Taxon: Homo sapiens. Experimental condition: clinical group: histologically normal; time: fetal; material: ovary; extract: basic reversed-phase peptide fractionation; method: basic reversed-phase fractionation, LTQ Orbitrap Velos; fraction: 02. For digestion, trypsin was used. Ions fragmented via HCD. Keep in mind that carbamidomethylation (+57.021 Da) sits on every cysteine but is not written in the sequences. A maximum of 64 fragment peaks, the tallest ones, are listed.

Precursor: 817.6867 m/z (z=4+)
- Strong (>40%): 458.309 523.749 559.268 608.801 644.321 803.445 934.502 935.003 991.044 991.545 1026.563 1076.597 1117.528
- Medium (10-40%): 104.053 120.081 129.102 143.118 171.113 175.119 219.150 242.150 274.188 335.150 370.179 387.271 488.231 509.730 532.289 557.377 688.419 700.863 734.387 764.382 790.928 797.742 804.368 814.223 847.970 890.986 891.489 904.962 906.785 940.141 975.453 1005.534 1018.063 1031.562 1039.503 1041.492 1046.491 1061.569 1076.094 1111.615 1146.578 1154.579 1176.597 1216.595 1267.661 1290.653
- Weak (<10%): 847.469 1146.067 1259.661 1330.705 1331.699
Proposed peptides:
#1 VFAARDDEAAAVALSSLIHALDDLDMVAIVR, probability 99%
Modified residues: none | Calculated monoisotopic mass: 3266.6969 Da | Matched intensity: 84% | Backbone bonds with an ion: 22 of 30 | From protein: X-ray repair cross-complementing protein 5 (XRCC5, P13010) | Protein positions: 364-394 | Observed mass: 3266.718 Da | Order not fixed by the main ion series: V1-A9
Peak identities: imm M (104.053) | imm F (120.081) | internal AV-CO (143.118) | internal AV (171.113) | y1 (175.119) | a2 (219.150) | internal AAV (242.150) | y2 (274.188) | y3 (387.271) | y4 (458.309) | b9++ (488.231) | b10++ (523.749) | y5 (557.377) | b11++ (559.268) | b12++ (608.801) | b13++ (644.321) | y6 (688.419) | b14++ (700.863) | y13++ (734.387) | y14++ (790.928) | y7 (803.445) | y15++ (847.469) | y15++ M+1 (847.970) | y16++ (890.986) | y16++ M+1 (891.489) | y17++ (934.502) | y17++ M+1 (935.003) | b9 (975.453) | y18++ (991.044) | y18++ M+1 (991.545) | y19++ (1026.563) | y9 (1031.562) | b10 (1046.491) | b21++ (1061.569) | y20++ (1076.094) | y20++ M+1 (1076.597) | y21++ (1111.615) | b11 (1117.528) | y10 (1146.578) | b23++ (1176.597) | b12 (1216.595) | y11 (1259.661) | b25++ (1290.653) | y12 (1330.705) | y12 M+1 (1331.699)